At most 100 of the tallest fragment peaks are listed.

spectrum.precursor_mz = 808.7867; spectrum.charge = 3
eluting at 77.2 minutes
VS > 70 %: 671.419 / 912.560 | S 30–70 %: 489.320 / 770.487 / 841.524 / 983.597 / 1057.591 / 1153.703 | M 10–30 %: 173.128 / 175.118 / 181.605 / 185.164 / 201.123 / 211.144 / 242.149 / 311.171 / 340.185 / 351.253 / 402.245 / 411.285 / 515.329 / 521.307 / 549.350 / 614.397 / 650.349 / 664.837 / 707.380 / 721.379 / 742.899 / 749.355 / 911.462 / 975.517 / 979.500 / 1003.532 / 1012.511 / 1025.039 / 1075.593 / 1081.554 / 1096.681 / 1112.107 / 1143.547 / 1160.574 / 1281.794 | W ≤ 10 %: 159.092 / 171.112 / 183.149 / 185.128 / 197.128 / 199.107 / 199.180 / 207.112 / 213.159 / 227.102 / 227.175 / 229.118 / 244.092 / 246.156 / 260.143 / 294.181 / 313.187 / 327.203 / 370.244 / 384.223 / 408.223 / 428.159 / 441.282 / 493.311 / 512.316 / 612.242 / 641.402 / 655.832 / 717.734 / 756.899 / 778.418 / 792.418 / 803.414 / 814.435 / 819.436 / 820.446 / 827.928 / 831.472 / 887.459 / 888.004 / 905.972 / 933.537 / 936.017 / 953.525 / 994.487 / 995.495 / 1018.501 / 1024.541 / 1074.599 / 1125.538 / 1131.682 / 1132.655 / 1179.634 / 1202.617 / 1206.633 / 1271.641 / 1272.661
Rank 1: (-17.03)-QAKPLENFTMKGLAAAVGVLGVAR - almost certain, 99%
Mods: cyclisation to pyroglutamate on the N-terminus
Formula: C109H182N30O30S
Theoretical neutral mass: 2423.3359 Da
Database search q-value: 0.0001
Protein: GEO09656p1 (Dmel\CG31360, Q8MZ28)
Precursor neutral mass: 2423.338 Da
Identified fragments: 671.42 -> y(7); 912.56 -> y(10); 983.60 -> y(11); 841.52 -> y(9); 770.49 -> y(8); 1153.70 -> y(13); 1057.59 -> y(21)++; 1143.55 -> b(10); 664.84 -> b(12)++; 402.25 -> y(4); 515.33 -> y(5); 242.15 -> int. GLA; 1096.68 -> y(12); 521.31 -> b(5); 1003.53 -> b(20)-NH3++; 1012.51 -> b(9); 185.16 -> int. VL-CO; 175.12 -> y(1); 211.14 -> int. PL; 311.17 -> b(3); 614.40 -> y(6); 650.35 -> b(6); 1281.79 -> y(14); 340.19 -> int. PLE; 721.38 -> b(13)++; 911.46 -> b(8); 183.15 -> int. PL-CO; 1271.64 -> b(11); 641.40 -> y(14)++; 213.16 -> int. VL; 260.14 -> int. MK; 185.13 -> int. LA; 171.11 -> int. GL; 370.24 -> int. KGLA; 655.83 -> b(12)-H2O++; 244.09 -> int. EN; 1125.54 -> b(10)-H2O; 827.93 -> b(16)++; 792.42 -> b(15)++; 888.00 -> y(18)++; 756.90 -> b(14)++; 408.22 -> b(4); 493.31 -> a(5); 905.97 -> b(18)++; 246.16 -> y(2); 327.20 -> int. LAAA; 313.19 -> int. GLAA

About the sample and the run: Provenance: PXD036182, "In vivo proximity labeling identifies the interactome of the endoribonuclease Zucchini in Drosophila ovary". Source species: Drosophila melanogaster. Conditions of this sample: material: ovary; genotype: transgenic Zucchini-TurboID; treatment: bait: Zucchini-TurboID; extract: streptavidin-enriched biotinylated peptides. Protein cleavage by trypsin. The measurements used Orbitrap Eclipse as the mass spectrometer and HCD for fragmentation.